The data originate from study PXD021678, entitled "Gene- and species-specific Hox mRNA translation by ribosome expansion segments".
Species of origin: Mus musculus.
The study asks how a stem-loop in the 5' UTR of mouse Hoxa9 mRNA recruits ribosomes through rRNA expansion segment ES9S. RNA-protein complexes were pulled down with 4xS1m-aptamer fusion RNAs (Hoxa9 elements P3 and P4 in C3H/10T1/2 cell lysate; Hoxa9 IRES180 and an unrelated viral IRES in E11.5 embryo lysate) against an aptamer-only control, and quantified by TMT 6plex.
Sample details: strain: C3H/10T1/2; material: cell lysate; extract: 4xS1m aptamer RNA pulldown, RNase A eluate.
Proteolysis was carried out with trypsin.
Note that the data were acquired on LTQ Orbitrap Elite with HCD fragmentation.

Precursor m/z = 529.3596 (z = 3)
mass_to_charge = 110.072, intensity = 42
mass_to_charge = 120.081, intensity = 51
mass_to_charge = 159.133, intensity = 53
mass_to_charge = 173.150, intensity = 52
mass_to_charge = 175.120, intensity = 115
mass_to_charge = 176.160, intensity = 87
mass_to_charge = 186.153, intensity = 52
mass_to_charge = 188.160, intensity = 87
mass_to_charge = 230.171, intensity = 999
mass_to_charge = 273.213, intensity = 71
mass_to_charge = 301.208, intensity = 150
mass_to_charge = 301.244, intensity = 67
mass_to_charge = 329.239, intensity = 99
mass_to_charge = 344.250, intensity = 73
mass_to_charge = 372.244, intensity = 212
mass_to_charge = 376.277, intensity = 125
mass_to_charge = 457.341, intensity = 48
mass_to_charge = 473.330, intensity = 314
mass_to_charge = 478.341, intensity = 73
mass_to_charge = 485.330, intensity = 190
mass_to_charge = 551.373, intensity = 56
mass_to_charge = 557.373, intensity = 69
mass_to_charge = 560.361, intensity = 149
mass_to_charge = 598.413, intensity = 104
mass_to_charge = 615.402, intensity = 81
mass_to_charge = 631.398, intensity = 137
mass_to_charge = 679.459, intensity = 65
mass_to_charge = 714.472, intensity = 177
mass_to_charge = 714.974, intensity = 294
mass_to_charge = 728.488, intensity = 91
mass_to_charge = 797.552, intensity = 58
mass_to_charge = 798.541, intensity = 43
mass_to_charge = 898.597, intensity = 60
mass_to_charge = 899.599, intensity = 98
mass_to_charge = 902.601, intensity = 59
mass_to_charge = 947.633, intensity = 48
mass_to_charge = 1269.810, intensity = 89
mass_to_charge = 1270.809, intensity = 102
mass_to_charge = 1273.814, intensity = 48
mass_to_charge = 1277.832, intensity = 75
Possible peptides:
- [+229.1629]-AAILK[+229.1629]ASPK[+229.1629] [99%]
Modifications: a TMT 6/10/11-plex tag on the N-terminus, a TMT 6/10/11-plex tag on K5 and a TMT 6/10/11-plex tag on K9
Elemental formula: C65[13C]12H135N14[15N]3O17
Calculated mass: 1585.0535 Da
Precursor error: +2.2 ppm
Explained intensity: 56%
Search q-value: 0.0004
Order not shown by the fragments: none
Ions assigned:
mass_to_charge = 110.072, intensity = 42, ion = unknown
mass_to_charge = 120.081, intensity = 51, ion = unknown
mass_to_charge = 159.133, intensity = 53, ion = unknown
mass_to_charge = 173.150, intensity = 52, ion = unknown
mass_to_charge = 175.120, intensity = 115, ion = unknown
mass_to_charge = 176.160, intensity = 87, ion = unknown
mass_to_charge = 186.153, intensity = 52, ion = unknown
mass_to_charge = 188.160, intensity = 87, ion = unknown
mass_to_charge = 230.171, intensity = 999, ion = tag ion
mass_to_charge = 273.213, intensity = 71, ion = a1
mass_to_charge = 301.208, intensity = 150, ion = b1
mass_to_charge = 301.244, intensity = 67, ion = unknown
mass_to_charge = 329.239, intensity = 99, ion = unknown
mass_to_charge = 344.250, intensity = 73, ion = a2
mass_to_charge = 372.244, intensity = 212, ion = b2
mass_to_charge = 376.277, intensity = 125, ion = y1
mass_to_charge = 457.341, intensity = 48, ion = unknown
mass_to_charge = 473.330, intensity = 314, ion = y2
mass_to_charge = 478.341, intensity = 73, ion = b5++
mass_to_charge = 485.330, intensity = 190, ion = b3
mass_to_charge = 551.373, intensity = 56, ion = y6++
mass_to_charge = 557.373, intensity = 69, ion = b7++
mass_to_charge = 560.361, intensity = 149, ion = y3
mass_to_charge = 598.413, intensity = 104, ion = b4
mass_to_charge = 615.402, intensity = 81, ion = unknown
mass_to_charge = 631.398, intensity = 137, ion = y4
mass_to_charge = 679.459, intensity = 65, ion = unknown
mass_to_charge = 714.472, intensity = 177, ion = unknown
mass_to_charge = 714.974, intensity = 294, ion = unknown
mass_to_charge = 728.488, intensity = 91, ion = unknown
mass_to_charge = 797.552, intensity = 58, ion = unknown
mass_to_charge = 798.541, intensity = 43, ion = unknown
mass_to_charge = 898.597, intensity = 60, ion = unknown
mass_to_charge = 899.599, intensity = 98, ion = unknown
mass_to_charge = 902.601, intensity = 59, ion = unknown
mass_to_charge = 947.633, intensity = 48, ion = unknown
mass_to_charge = 1269.810, intensity = 89, ion = unknown
mass_to_charge = 1270.809, intensity = 102, ion = unknown
mass_to_charge = 1273.814, intensity = 48, ion = unknown
mass_to_charge = 1277.832, intensity = 75, ion = unknown